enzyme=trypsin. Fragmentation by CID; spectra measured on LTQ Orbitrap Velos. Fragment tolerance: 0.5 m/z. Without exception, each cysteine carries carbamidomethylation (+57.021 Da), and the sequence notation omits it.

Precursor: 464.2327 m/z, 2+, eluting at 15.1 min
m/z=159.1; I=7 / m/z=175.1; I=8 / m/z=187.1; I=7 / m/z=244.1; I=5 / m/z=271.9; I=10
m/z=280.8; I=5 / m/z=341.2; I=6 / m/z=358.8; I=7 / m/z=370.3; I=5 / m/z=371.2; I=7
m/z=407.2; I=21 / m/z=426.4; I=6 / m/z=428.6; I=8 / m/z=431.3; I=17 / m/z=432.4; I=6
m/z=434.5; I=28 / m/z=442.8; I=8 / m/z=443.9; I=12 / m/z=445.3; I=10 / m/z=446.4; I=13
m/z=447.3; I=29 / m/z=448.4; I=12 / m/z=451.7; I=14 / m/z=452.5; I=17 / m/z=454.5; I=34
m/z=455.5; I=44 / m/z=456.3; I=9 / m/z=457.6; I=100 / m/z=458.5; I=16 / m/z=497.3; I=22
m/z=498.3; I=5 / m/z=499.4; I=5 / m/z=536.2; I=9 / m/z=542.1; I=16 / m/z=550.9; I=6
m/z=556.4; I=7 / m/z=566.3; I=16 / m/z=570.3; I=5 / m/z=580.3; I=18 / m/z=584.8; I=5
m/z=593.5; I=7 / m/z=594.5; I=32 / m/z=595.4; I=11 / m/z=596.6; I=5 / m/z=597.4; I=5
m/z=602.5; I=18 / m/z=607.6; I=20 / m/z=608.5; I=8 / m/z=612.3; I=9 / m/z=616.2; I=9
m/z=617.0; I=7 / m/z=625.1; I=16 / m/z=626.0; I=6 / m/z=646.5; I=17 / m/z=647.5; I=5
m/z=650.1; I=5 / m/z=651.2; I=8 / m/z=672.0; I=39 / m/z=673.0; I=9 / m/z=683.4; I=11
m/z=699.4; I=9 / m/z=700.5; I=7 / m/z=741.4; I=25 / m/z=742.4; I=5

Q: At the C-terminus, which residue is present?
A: It is arginine (R).

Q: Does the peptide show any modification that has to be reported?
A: The answer is no.

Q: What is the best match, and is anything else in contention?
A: SVEDPPQR
Assignment confidence: firm

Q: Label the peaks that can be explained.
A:
175.1: y1+
497.3: y4+
612.3: y5+
741.4: y6+
371.2: y6++
187.1: b2+
431.3: b4+
625.1: b6+
159.1: a2+
455.5: parent-H2O++
432.4: b4+ isotope
498.3: y4+ isotope
626.0: b6+ isotope
742.4: y6+ isotope